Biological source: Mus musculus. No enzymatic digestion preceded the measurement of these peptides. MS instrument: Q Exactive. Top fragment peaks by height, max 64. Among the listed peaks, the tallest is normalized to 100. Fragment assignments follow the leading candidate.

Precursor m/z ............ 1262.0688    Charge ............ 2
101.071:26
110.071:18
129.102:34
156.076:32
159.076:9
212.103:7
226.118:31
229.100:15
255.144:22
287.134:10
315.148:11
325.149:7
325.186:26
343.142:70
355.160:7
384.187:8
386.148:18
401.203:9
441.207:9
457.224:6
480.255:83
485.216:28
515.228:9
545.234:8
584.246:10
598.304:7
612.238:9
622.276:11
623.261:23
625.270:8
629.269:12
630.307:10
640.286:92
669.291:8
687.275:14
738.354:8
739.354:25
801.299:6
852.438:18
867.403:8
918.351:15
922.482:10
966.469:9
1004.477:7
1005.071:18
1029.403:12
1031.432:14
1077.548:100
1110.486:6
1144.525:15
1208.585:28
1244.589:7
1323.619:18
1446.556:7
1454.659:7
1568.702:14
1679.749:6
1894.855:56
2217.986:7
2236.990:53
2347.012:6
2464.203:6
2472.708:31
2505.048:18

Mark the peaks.
y1+ +H (156.076) | y2+ +V (255.144) | y4+ +PQ (480.255) | y5+ +C[+57.0215] (640.286) | y6+ +V (739.354) | y7+ +L (852.438) | y9+ +PQ (1077.548) | y10+ +M (1208.585) | y11+ +D (1323.619) | y12+ +M (1454.659) | y13+ +N (1568.702) | y16+ +PTQ (1894.855) | y19+ +PMN (2236.990) | b2+ +SA (159.076) | b3+ +Q (287.134) | b4+ +P (384.187) | b5+ +M (515.228) | b6+ +N (629.269) | y5-NH3+ (623.261) | y19-NH3++ (1110.486) | b6-NH3+ (612.238) | internal NP (212.103) | internal QP (226.118) | internal PM (229.100) | internal PQV (325.186) | internal PMN (343.142) | internal C[+57.0215]PQ (386.148) | internal NPTQ (441.207) | internal VC[+57.0215]PQ (485.216) | internal PQLVC[+57.0215] (598.304) | internal PTQNMD (687.275) | Q immonium (101.071) | H immonium (110.071)

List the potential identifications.
SAQPMNPTQNMDMPQLVC[+57.0215]PQVH
Chance of being right: 0.99

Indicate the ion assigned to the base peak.
That's y9+ at m/z 1077.548, in other words the last 9 residues (PQLVCPQVH), charge 1+.

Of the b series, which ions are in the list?
b2, b3, b4, b5 and b6.

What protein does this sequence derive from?
Caprin-1 (Caprin1, Q60865), residues 389 to 410.